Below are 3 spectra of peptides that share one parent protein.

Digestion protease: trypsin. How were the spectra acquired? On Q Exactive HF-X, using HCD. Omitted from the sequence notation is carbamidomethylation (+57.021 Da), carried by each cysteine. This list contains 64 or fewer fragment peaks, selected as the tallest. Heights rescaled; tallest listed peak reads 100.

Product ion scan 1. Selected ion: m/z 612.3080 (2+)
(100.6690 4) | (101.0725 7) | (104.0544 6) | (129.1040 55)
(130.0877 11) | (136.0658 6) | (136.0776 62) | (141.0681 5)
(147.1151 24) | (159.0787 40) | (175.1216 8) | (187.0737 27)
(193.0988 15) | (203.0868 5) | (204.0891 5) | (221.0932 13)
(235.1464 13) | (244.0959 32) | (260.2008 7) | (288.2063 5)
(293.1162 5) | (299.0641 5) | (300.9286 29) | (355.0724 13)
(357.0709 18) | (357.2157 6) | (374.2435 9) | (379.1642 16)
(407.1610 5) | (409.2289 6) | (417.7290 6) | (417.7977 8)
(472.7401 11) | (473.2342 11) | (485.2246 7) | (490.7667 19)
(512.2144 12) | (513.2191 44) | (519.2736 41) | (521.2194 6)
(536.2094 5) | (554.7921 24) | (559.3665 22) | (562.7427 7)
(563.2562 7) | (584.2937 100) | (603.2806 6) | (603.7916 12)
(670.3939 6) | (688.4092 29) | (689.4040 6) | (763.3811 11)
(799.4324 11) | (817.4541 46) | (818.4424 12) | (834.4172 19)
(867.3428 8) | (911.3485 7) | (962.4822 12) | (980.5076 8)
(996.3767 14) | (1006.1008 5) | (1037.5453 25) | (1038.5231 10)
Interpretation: DAGYEEGKNLK
ID confidence: firm
Also possible: n/a
Interpreted peaks:
147.12	y1+
260.20	y2+
374.24	y3+
559.37	y5+
688.41	y6+
817.45	y7+
409.23	y7++
980.51	y8+
490.77	y8++
1037.55	y9+
519.27	y9++
554.79	y10++
187.07	b2+
244.10	b3+
407.16	b4+
536.21	b5+
129.10	y1-H2O+
130.09	y1-NH3+
357.22	y3-NH3+
670.39	y6-H2O+
799.43	y7-H2O+
159.08	a2+
379.16	a4+
603.79	precursor-NH3++
193.10	internal GY-CO
221.09	internal GY
293.12	internal YE
136.08	immonium Y

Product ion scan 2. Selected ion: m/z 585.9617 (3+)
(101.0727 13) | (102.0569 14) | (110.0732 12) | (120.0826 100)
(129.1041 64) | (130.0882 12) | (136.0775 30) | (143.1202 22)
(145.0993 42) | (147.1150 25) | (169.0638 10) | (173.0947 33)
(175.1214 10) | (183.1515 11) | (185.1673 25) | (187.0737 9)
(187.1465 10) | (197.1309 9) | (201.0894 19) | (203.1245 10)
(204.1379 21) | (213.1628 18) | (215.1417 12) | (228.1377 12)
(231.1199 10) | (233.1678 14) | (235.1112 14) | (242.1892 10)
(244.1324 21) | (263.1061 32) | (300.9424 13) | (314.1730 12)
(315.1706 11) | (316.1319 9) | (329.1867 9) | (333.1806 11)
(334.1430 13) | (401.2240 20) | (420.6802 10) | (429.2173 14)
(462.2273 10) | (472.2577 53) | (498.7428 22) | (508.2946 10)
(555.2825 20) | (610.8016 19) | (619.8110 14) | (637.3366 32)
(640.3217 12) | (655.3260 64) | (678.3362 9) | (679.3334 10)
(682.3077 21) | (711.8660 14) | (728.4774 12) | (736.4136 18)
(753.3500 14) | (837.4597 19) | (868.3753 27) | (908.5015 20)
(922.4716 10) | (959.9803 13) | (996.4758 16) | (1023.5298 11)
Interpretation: EGFLAELKDAGYEEGK
ID confidence: firm
Also possible: n/a
Interpreted peaks:
147.12	y1+
204.14	y2+
333.18	y3+
462.23	y4+
682.31	y6+
753.35	y7+
868.38	y8+
996.48	y9+
498.74	y9++
555.28	y10++
619.81	y11++
655.33	y12++
711.87	y13++
187.07	b2+
334.14	b3+
129.10	y1-H2O+
130.09	y1-NH3+
315.17	y3-H2O+
610.80	y11-H2O++
169.06	b2-H2O+
316.13	b3-H2O+
429.22	b4-H2O+
102.06	a1+
173.09	internal AE-CO
201.09	internal AE
242.19	internal LK
244.13	internal KD
314.17	internal LAE
120.08	immonium F
136.08	immonium Y
Probable co-eluting peptide: FDATVEVAYR/2 at m/z 585.80, with y1+ 175.12, b2+ 263.11, y4+ 508.29, y5+ 637.34, y7+ 837.46, y9+ 1023.53

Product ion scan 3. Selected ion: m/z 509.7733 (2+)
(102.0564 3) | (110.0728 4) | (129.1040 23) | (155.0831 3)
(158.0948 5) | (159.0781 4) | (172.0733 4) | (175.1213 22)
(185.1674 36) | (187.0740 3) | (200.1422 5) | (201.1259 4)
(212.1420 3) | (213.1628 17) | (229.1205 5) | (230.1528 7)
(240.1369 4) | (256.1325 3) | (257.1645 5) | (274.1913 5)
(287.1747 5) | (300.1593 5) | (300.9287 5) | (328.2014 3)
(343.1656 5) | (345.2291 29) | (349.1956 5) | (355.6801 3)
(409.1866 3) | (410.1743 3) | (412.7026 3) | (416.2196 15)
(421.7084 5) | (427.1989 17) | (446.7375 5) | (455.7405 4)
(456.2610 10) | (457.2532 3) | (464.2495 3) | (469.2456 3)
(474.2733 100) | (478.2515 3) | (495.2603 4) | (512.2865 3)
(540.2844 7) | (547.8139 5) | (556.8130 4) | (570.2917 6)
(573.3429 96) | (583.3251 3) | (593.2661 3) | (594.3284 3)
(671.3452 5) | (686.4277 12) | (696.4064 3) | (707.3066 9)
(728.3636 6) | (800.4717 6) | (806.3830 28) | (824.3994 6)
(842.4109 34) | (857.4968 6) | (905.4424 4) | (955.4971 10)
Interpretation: LVVNEDMAK
ID confidence: firm
Also possible: n/a
Interpreted peaks:
349.20	y3+
593.27	y5+
707.31	y6+
806.38	y7+
905.44	y8+
213.16	b2+
129.10	y1-H2O+
200.14	y2-H2O+
201.13	y2-NH3+
185.17	a2+
102.06	immonium E
Probable co-eluting peptide: TKGEPGTGNIVEAVR/3 at m/z 509.95, with y1+ 175.12, b2+ 230.15, y2+ 274.19, b3+ 287.17, y3+ 345.23, b4+ 416.22, y4+ 474.27, b6+ 570.29, y5+ 573.34, b7+ 671.35, y6+ 686.43, b8+ 728.36, y7+ 800.47, b9+ 842.41, y8+ 857.50, b10+ 955.50

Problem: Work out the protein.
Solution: ABC transporter substrate-binding protein (RAK27_06780, A0AAW9JSW3, Carnobacterium maltaromaticum).

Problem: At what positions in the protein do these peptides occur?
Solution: EGFLAELKDAGYEEGK (60-75), DAGYEEGKNLK (68-78), LVVNEDMAK (310-318).

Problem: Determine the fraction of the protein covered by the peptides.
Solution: Coverage by residue: 28 of 331 (8%).